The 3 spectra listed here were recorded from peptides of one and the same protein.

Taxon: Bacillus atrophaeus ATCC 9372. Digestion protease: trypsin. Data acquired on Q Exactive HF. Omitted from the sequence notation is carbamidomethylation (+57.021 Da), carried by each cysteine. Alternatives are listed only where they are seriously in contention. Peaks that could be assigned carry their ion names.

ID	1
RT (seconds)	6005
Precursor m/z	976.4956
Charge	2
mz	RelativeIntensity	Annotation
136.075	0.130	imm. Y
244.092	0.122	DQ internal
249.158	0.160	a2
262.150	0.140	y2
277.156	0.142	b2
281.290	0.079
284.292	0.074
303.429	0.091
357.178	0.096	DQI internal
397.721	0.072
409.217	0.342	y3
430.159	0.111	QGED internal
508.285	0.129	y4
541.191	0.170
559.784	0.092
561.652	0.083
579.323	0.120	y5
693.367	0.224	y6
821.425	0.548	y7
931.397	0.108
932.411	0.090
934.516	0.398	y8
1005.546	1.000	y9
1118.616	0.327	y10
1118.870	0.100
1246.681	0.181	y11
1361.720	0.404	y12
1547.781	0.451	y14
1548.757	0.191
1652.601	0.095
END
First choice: IYQGEDQIAIQNAVFSR
Match confidence: near certain, 99%

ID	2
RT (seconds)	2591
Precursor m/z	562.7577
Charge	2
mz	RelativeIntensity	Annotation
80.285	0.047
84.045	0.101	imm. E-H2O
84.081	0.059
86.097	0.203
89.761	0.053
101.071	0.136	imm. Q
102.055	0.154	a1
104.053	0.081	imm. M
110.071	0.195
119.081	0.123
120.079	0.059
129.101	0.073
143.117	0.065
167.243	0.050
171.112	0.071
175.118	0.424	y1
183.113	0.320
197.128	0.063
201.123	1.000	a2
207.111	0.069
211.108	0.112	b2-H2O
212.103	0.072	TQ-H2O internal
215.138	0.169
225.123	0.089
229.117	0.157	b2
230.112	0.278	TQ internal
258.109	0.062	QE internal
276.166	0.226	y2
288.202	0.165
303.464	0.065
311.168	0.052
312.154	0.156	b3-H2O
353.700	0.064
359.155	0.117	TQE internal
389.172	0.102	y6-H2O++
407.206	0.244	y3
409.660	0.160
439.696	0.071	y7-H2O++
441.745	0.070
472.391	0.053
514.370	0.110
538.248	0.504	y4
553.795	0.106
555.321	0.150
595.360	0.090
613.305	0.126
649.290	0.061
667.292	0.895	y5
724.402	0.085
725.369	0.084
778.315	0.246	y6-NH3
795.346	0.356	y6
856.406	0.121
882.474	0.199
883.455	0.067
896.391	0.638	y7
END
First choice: EVTQEMMTR
Match confidence: near certain, 99%

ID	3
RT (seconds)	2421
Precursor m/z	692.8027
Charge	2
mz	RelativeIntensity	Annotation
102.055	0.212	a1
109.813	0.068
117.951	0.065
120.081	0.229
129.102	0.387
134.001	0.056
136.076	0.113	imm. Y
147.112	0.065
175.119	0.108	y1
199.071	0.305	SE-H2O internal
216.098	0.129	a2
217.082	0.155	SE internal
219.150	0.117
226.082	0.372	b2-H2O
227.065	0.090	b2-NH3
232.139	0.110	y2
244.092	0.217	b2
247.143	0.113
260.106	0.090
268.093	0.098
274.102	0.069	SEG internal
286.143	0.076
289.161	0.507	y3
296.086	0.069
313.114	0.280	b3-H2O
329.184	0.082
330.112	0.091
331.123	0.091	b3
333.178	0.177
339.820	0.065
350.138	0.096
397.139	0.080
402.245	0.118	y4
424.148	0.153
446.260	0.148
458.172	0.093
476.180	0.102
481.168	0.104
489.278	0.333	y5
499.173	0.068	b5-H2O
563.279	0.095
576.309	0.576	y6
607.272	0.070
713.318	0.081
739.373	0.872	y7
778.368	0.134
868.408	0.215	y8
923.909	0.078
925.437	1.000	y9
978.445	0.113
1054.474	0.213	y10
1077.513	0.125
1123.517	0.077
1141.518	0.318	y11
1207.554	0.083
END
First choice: ENSEGEYSSIGGR
Match confidence: near certain, 99%
Probably mixed in: TKEMLEHEVEASQTEGTR (3+), giving 563.279 -> y5; 778.368 -> y7; 978.445 -> y9; 1077.513 -> y10

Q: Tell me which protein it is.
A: D-malate dehydrogenase (decarboxylating) (BATR1942_18405, A0ABN3ZI31).

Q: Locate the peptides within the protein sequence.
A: ENSEGEYSSIGGR (130-142), IYQGEDQIAIQNAVFSR (143-159), EVTQEMMTR (339-347).

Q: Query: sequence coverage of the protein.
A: Coverage by residue: 39 of 351 (11%).